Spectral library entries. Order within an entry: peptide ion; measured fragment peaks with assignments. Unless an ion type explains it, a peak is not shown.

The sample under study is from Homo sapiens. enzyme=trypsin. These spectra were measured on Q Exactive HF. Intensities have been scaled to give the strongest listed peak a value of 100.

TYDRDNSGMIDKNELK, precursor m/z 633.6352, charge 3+
104.053 63 Imm-M
129.103 85 y1-H2O
130.086 63 y1-NH3
136.076 29 Imm-Y
147.113 68 y1
237.124 99 a2
242.185 8 y2-H2O
244.091 9 int. NE
244.130 10 int. DK
260.198 46 y2
265.117 8 b2
307.681 9 y5-NH3++
487.217 9 int. DKNE
503.282 13 y4
631.376 43 y5
651.276 12 b5
746.405 88 y6
746.823 8 b13-H2O++
755.824 8 b13++
765.317 13 b6
817.897 16 y14++
820.352 16 b14++
859.495 46 y7
891.359 11 b8-H2O
909.371 100 b8
1012.410 16 a9
1040.420 82 b9
1153.478 9 b10
1268.506 32 b11
Confidence in the match: 99%

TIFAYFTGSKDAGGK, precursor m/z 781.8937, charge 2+
120.081 20 Imm-F
129.102 32 y1-H2O
136.075 24 Imm-Y
147.113 23 y1
187.144 100 a2
215.138 80 b2
332.195 15 y4
362.207 16 b3
674.836 25 y13++
719.364 18 y8
820.415 59 y9
967.476 64 y10
1130.536 24 y11
1213.590 21 b11-H2O
1348.646 19 y13
Confidence in the match: 99%